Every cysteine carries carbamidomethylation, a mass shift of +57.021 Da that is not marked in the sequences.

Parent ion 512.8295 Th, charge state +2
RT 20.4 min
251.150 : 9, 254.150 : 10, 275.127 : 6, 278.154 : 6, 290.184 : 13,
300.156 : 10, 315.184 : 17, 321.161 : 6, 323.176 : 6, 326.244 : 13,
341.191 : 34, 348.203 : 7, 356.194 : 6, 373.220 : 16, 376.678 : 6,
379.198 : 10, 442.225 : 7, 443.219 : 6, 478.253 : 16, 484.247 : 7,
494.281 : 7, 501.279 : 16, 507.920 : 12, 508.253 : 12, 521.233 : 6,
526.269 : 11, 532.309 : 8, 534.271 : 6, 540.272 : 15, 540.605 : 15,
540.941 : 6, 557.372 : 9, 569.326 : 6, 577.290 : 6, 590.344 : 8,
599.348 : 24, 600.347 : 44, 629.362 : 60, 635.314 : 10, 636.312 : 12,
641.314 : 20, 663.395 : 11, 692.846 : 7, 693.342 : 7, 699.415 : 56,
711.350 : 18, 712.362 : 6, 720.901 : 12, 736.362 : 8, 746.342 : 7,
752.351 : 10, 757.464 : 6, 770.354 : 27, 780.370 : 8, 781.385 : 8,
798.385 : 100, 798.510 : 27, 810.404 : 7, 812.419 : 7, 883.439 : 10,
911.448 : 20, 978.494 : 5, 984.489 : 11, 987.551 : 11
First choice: LLVVVQPTR
Confidence: firm
Formula: C47H85N13O12; Explained intensity: 17%; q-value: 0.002
Peak identities: 699.415 -> y6 | 600.347 -> y5 | 501.279 -> y4 | 373.220 -> y3 | 326.244 -> b3 | 484.247 -> y4-NH3 | 356.194 -> y3-NH3
Likely interfering peptide: LLSGQFTMK/2 at m/z 512.78, with 278.154 -> y2 | 379.198 -> y3 | 526.269 -> y4 | 711.350 -> y6 | 798.385 -> y7

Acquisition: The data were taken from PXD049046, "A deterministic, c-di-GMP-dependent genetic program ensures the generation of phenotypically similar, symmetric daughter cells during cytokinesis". Sample: Myxococcus xanthus. The protease here was trypsin. Peptides were fragmented with HCD and the spectra were recorded on Orbitrap Exploris 480.